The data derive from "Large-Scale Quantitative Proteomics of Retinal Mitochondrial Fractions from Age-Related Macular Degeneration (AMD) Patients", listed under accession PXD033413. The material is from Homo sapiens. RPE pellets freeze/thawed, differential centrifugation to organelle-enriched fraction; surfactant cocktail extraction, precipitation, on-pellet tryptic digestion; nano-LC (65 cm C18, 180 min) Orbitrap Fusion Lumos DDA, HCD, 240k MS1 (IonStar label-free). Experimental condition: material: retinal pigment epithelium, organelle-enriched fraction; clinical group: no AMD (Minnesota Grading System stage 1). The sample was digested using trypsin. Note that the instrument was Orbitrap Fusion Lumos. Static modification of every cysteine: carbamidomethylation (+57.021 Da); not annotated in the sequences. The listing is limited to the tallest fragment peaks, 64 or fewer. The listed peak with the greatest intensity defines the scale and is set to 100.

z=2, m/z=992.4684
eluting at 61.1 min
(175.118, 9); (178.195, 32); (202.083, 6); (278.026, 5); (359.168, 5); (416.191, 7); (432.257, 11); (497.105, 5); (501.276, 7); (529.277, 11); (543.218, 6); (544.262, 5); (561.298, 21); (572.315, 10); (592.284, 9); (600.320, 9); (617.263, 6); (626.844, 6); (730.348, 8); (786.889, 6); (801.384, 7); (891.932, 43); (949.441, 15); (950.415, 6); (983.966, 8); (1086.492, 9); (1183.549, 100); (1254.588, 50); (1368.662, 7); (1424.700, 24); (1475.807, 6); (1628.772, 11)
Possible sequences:
1) SNPGGFGIAPHCLDEGTVR, near certain
Modifications: only the fixed ones
Precursor error: -2.3 ppm
Bonds covered: 11 of 18
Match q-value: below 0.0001
Source protein: Centromere protein V (CENPV, Q7Z7K6)
Neutral mass: 1982.922 Da
Order not shown by the fragments: S1-N2, P3-G4, G5-F6, C12-D14, G16-V18
Annotated peaks:
- y1, 175.118
- y4, 432.257
- y5, 561.298
- y8, 949.441
- y9, 1086.492
- y10, 1183.549
- y10^2, 592.284
- y11, 1254.588
- y13, 1424.700
- y15, 1628.772
- y17^2, 891.932
- b2, 202.083
- b7, 617.263
- b8, 730.348
- b9, 801.384
- b6-17, 543.218
- precursor-17^2, 983.966
- int(PGGF), 359.168
- int(PGGFG), 416.191
- int(PGGFGI), 529.277